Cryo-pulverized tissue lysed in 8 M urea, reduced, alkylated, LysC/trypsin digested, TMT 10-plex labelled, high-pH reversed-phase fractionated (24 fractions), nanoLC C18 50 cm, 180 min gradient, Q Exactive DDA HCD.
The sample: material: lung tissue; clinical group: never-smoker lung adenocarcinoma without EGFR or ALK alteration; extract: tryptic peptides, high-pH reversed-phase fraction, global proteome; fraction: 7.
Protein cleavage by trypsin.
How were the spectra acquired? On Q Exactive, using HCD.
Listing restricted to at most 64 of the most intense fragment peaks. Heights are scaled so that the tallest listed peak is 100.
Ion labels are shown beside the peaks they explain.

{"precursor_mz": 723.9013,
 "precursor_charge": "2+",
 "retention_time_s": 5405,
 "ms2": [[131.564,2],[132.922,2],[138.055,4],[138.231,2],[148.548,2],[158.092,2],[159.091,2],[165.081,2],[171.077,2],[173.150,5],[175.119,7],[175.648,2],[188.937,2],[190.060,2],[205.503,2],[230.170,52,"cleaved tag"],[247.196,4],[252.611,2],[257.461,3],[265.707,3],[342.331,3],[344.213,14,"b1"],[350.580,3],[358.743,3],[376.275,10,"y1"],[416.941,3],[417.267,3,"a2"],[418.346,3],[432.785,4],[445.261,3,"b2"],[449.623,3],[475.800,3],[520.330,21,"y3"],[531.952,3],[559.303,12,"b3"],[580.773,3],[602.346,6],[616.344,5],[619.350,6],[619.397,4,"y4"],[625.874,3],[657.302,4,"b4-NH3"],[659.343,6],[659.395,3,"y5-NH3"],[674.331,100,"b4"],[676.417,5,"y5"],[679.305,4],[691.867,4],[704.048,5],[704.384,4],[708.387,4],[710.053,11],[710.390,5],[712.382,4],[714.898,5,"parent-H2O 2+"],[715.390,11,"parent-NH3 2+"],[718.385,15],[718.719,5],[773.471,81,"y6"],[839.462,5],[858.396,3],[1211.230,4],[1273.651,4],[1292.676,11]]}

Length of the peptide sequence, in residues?
10 residues.

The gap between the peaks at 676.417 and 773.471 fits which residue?
The difference is 97.054, which corresponds to proline (P), residue mass 97.053.

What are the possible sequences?
(tmt)-NTNDPGVGSK(tmt) (confidence 99%)

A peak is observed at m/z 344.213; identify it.
The peak at m/z 344.213 belongs to b1, i.e. the first residue (N), charge 1+.

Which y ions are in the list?
y1, y3, y4, y5 and y6.

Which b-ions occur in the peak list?
b1, b2, b3 and b4.

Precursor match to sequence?
We calculate m/z 723.9013, so the error is 0.0 ppm.